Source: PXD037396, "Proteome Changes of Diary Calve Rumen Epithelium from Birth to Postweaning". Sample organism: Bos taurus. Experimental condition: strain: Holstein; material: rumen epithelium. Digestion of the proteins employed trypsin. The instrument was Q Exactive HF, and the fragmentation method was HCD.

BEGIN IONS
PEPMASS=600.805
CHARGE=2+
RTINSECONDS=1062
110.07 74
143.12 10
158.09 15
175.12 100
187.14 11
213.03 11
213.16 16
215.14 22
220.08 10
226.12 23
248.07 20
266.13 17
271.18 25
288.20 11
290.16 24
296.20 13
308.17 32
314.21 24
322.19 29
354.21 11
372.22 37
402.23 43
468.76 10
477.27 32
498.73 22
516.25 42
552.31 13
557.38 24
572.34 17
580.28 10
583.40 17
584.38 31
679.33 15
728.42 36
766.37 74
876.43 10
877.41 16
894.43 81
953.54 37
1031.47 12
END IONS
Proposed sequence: SC[Carbamidomethyl]PQGVGLPASK, 0.90
Formula: C50H85N15O17S | Theoretical neutral mass: 1199.5969 Da | Protein match: NAD(P)H oxidase (H2O2-forming) (DUOX2, E1BMS3) | Species: Bos taurus | Observed mass: 1199.595 Da
Labelled peaks: 402.23 y4 | 572.34 y6 | 728.42 y8 | 953.54 y10 | 477.27 y10++ | 248.07 b2 | 468.76 y10-NH3++ | 220.08 a2